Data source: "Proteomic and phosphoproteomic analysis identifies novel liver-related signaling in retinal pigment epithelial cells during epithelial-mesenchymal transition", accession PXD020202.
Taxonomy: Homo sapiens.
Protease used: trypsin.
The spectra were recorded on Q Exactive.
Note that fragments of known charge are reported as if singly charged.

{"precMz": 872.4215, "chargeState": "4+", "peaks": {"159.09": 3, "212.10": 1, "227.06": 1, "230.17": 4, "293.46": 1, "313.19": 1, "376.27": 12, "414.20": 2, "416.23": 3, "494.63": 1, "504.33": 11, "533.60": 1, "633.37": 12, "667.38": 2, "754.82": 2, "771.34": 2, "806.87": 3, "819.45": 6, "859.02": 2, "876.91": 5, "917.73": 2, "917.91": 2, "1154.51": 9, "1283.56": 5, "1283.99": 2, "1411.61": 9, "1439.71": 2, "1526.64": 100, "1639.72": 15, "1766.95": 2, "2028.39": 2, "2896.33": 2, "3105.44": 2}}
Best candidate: [+229.1629]-ADLHDEEDEQDILLAQDLEDMWEQK[+229.1629] [probable, 90%]
Modifications: a TMT 6/10/11-plex tag on the N-terminus and a TMT 6/10/11-plex tag on K25
Elemental formula: C144[13C]8H234N34[15N]2O55S
Share of listed intensity explained: 86%
Backbone bonds with an ion: 11 of 24
Source protein: Large ribosomal subunit protein mL46 (MRPL46, Q9H2W6)
Taxon: Homo sapiens
Peaks accounted for: immonium W at 159.09; cleaved tag at 230.17; int. LAQ at 313.19; y1 at 376.27; b2 at 416.23; y2 at 504.33; y3 at 633.37; b11-H2O++ at 754.82; y4 at 819.45; b13++ at 876.91; b8 at 1154.51; b9 at 1283.56; b10 at 1411.61; b11 at 1526.64; b12 at 1639.72